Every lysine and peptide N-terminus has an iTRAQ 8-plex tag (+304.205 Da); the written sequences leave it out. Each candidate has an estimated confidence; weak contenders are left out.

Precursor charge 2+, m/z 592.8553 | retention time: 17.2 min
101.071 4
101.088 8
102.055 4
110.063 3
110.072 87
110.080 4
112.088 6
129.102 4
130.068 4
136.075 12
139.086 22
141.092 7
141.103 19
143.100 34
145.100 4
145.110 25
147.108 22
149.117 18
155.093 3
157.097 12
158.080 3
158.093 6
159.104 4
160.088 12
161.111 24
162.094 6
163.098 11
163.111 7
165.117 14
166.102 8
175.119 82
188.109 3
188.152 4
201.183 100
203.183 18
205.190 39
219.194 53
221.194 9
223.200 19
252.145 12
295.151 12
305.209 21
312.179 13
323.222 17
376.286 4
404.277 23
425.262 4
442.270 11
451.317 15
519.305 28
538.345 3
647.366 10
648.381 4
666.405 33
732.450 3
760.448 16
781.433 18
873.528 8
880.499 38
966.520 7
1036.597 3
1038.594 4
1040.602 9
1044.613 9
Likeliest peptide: VDQLIHR (confidence 0.99)
Mods: only the fixed ones
Elemental formula: C45[13C]7H89N16[15N]O14
Theoretical neutral mass: 1183.6980 Da
Precursor error: -1.7 ppm
Intensity explained: 36%
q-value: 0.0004
Neutral mass: 1183.696 Da
Order not shown by the fragments: none
Peaks accounted for: 101.071 -> imm Q | 110.072 -> imm H | 112.088 -> imm R-NH3 | 158.093 -> y1-NH3 | 175.119 -> y1 | 295.151 -> y2-NH3 | 305.209 -> cleaved tag | 312.179 -> y2 | 376.286 -> a1 | 404.277 -> b1 | 425.262 -> y3 | 519.305 -> b2 | 538.345 -> y4 | 647.366 -> b3 | 666.405 -> y5 | 732.450 -> a4 | 760.448 -> b4 | 781.433 -> y6 | 873.528 -> b5

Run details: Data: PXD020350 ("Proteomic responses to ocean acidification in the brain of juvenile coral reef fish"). Source species: Acanthochromis polyacanthus. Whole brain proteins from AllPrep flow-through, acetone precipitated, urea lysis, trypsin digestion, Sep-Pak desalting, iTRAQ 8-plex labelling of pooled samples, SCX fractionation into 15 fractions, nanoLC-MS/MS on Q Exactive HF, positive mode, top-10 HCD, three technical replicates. The digestion used trypsin. The mass spectrometer used for acquisition was Q Exactive HF.